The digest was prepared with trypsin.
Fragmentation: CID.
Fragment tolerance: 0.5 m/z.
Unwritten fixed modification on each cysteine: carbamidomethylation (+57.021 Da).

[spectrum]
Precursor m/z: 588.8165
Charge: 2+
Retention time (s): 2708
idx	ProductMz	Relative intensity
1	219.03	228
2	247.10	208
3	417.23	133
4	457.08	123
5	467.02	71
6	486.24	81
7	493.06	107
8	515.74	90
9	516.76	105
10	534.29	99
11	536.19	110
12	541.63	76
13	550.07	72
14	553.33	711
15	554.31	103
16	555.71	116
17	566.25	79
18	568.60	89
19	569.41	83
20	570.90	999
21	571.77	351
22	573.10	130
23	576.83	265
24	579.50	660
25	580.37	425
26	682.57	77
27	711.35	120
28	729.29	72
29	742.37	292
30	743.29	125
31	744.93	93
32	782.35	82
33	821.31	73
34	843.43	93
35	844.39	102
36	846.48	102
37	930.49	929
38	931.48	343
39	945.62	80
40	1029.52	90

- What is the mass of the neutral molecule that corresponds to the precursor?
  Mass (neutral) 1175.618 Da, computed as (m/z − 1.00728) × 2.

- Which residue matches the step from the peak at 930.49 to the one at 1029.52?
  Observed 99.03, residue mass 99.07, matched to valine (V).

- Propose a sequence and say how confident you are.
  FVSTPEVLER [98%]

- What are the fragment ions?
  219.03 -> a(2), 247.10 -> b(2), 417.23 -> y(3) or b(4)-H2O, 515.74 -> y(9)++, 579.50 -> parent-H2O++, 742.37 -> y(6) or b(7)-H2O, 843.43 -> y(7), 930.49 -> y(8), 931.48 -> y(8) M+1, 1029.52 -> y(9)

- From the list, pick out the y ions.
  y7, y8 and y9.

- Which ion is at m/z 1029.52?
  m/z 1029.52 is y(9): the last 9 residues (VSTPEVLER), charge 1+.

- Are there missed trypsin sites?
  None present.